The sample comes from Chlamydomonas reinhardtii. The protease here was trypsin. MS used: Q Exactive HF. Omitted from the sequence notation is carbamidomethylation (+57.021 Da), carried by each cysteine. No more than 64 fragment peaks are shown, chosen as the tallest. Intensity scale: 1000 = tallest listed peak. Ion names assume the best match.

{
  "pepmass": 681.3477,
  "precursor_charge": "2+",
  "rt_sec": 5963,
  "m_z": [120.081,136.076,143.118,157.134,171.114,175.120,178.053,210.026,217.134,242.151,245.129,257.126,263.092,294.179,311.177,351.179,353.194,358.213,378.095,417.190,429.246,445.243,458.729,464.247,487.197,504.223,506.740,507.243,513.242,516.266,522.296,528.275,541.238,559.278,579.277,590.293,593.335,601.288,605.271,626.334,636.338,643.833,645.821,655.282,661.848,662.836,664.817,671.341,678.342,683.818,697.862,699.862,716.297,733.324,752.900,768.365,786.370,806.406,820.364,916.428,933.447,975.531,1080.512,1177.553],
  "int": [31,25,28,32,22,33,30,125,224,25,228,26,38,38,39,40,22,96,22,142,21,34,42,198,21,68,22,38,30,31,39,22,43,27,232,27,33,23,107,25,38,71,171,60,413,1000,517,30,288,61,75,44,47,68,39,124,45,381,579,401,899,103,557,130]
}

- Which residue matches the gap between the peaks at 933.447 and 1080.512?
  Peak-to-peak difference 147.065; matches phenylalanine (F), residue mass 147.068.

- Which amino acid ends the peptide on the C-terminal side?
  The residue is phenylalanine (F).

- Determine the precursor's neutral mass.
  The neutral mass is 1360.681 Da, from (m/z − 1.00728) × 2.

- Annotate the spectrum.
  933.447 -> y8, 820.364 -> y7, 1080.512 -> y9, 916.428 -> y8-NH3, 417.190 -> y3, 1177.553 -> y10, 605.271 -> y5, 358.213 -> int PFL, 504.223 -> y4, 733.324 -> y6, 716.297 -> y6-NH3, 445.243 -> int PFLS, 157.134 -> a2, 120.081 -> immonium F, 590.293 -> b11-NH3²⁺, 429.246 -> b4, 487.197 -> y4-NH3

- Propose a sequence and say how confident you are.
  * LAPFLSQTSHNF: 0.99

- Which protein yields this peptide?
  Betaine lipid synthase (BTA1, Q6DN05), residues 385 to 396.

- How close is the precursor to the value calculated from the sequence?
  Theoretical m/z = 681.3461, thus error = +2.4 ppm.

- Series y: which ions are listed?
  y3, y4, y5, y6, y7, y8, y9 and y10.